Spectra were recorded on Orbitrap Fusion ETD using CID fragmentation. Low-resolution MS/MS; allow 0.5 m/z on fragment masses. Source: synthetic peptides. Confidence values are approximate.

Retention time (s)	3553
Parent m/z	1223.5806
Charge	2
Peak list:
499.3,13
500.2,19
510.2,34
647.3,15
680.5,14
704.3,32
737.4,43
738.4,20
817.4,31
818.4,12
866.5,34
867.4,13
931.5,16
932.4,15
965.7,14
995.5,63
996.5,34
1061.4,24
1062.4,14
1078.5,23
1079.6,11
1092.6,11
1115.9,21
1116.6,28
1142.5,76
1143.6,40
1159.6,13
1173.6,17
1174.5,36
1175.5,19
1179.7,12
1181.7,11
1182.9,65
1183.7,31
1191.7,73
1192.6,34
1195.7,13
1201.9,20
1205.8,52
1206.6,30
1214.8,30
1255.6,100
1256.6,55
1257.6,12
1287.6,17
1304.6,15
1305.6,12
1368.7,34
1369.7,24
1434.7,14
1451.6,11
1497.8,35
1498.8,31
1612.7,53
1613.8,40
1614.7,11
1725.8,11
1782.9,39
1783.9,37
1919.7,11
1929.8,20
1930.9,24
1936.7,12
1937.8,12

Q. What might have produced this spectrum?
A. {"QSWDFGLDEILM[Oxidation]EEGGIYSLK": "confident"}

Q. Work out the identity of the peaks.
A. {"y11": 1255.6, "y10": 1142.5, "y9": 995.5, "y11 13C": 1256.6, "y14": 1612.7, "y7": 737.4, "y14 13C": 1613.8, "y10 13C": 1143.6, "y16": 1782.9, "y16 13C": 1783.9, "b10-NH3": 1174.5, "y13": 1497.8, "y8": 866.5, "y9 13C": 996.5, "y12": 1368.7, "y4": 510.2, "b6-NH3": 704.3, "y13 13C": 1498.8, "b7-NH3": 817.4, "precursor-H2O++": 1214.8, "y17 13C": 1930.9, "b9-NH3": 1061.4, "y12 13C": 1369.7, "b9": 1078.5, "y7 13C": 738.4, "y17": 1929.8, "b10-NH3 13C": 1175.5, "b4-NH3": 500.2, "b11-NH3": 1287.6, "b10-H2O": 1173.6, "b8-H2O": 931.5, "b11": 1304.6, "b5-NH3": 647.3, "b9-NH3 13C": 1062.4, "b12-NH3": 1434.7, "y17++": 965.7, "y6": 680.5, "b4-H2O": 499.3, "y8 13C": 867.4, "y20++": 1159.6, "b11 13C": 1305.6, "b7-NH3 13C": 818.4, "b17": 1936.7, "b17 13C": 1937.8, "y15": 1725.8, "b12": 1451.6, "b9 13C": 1079.6}

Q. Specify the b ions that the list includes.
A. b9, b11, b12 and b17.

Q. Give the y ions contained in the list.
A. y4, y6, y7, y8, y9, y10, y11, y12, y13, y14, y15, y16, y17 and y20.

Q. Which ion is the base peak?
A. Peak at m/z 1255.6, assigned y11: the last 11 residues (LMEEGGIYSLK), charge 1+.

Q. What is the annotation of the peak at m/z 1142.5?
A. Identity of m/z 1142.5: y10 - the last 10 residues (MEEGGIYSLK), charge 1+.